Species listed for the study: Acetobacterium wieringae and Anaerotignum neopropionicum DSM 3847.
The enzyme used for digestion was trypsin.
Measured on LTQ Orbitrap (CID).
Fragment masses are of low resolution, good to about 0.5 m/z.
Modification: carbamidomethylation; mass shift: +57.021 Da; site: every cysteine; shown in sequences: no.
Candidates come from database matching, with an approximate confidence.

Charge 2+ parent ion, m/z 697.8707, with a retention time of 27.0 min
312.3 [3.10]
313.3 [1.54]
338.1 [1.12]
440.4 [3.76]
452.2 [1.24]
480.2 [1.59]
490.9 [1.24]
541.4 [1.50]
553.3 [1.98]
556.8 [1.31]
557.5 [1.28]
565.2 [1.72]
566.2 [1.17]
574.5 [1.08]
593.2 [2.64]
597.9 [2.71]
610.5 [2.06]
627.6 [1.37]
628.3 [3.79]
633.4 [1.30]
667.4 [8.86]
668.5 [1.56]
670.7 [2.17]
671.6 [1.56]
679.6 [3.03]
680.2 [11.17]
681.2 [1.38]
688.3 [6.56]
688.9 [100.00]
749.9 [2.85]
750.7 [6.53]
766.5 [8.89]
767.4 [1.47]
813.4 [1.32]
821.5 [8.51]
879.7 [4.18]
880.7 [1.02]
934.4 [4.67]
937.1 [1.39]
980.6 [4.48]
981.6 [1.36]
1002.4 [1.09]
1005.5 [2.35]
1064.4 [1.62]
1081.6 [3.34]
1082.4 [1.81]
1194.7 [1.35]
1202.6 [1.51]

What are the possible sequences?
FGNAALAGQLNYR [high]

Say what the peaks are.
688.9 (precursor-H2O^2+), 821.5 (y(7)), 934.4 (y(8)), 628.3 (b(7)-NH3), 1005.5 (y(9))

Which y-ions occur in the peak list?
y7, y8 and y9.

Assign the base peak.
mz=688.9; ion=precursor-H2O^2+; description=the whole peptide after loss of water

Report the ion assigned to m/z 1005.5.
m/z: 1005.5 | Ion: y(9) | Description: the last 9 residues (ALAGQLNYR), charge 1+